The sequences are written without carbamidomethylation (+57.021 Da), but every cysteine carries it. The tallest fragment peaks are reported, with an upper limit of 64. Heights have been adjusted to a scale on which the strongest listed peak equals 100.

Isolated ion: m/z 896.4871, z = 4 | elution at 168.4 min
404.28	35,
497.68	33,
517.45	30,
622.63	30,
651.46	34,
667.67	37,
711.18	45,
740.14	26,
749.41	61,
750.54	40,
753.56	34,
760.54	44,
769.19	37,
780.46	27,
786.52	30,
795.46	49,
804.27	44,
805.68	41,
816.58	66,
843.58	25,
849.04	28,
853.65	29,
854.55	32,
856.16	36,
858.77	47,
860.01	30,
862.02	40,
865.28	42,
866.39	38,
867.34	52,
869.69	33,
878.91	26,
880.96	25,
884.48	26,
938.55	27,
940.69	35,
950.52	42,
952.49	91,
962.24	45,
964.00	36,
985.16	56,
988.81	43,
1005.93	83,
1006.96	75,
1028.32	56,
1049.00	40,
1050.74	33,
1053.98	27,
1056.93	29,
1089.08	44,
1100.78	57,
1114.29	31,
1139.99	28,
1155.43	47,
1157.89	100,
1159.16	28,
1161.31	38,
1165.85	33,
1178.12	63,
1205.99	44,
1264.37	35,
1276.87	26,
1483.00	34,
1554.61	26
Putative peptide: unidentified

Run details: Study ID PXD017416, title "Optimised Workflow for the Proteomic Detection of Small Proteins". The sample is from Bacillus subtilis subsp. subtilis str. 168. Conditions of this sample: strain: 168 trp+; material: cells; extract: Lys-C digest; method: LTQ Orbitrap Elite, CID. Precursors were fragmented using CID. Fragment m/z values are accurate only to about 0.5.